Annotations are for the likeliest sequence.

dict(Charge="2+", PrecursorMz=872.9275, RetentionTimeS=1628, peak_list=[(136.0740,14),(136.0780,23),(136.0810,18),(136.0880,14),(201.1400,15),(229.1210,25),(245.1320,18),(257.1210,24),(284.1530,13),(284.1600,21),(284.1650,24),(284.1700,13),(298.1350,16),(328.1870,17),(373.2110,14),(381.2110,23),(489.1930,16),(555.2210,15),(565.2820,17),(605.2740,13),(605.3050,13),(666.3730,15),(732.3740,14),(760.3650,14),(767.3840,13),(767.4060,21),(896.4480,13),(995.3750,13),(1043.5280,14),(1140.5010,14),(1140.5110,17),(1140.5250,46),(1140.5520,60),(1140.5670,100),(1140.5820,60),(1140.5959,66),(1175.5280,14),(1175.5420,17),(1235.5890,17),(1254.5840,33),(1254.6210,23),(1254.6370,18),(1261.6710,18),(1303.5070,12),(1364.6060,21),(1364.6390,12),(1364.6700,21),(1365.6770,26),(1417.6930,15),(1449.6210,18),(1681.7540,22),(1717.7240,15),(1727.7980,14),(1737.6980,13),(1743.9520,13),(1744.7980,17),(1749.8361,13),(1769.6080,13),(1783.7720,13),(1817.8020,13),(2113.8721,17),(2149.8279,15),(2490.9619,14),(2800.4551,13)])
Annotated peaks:
  136.0740 imm. Y
  229.1210 b2
  284.1600 y3
  328.1870 b3
  381.2110 y4
  605.3050 b5
  760.3650 int. PFETRE
  767.4060 y7
  896.4480 y8
  1043.5280 y9
  1140.5670 y10
  1235.5890 b10
  1254.6210 y11
  1364.6390 b11
  1417.6930 y12
Peptide call: LDVYNPFETREPPPA, almost certain, 99%
PTMs: none
Elemental formula: C80H117N19O25
Calculated monoisotopic mass: 1743.8468 Da
Precursor mass error: -3.6 ppm
Intensity explained: 26%
Species: Homo sapiens
Residues whose order the peaks leave open: L1-D2, T9-R10, P13-A15

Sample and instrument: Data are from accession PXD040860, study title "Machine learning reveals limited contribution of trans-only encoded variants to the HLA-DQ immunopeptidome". Sample: Homo sapiens. Recorded for this sample: run type: fraction series; strain: IHW09072; material: HLA-homozygous B lymphoblastoid cells; medium: RPMI with 15% fetal bovine serum and sodium pyruvate; extract: HLA-DQ-bound peptides (SPVL3 antibody affinity eluate); fraction: RP-HPLC fraction 23. The peptides were analyzed without enzymatic digestion. The instrument used was TripleTOF 5600.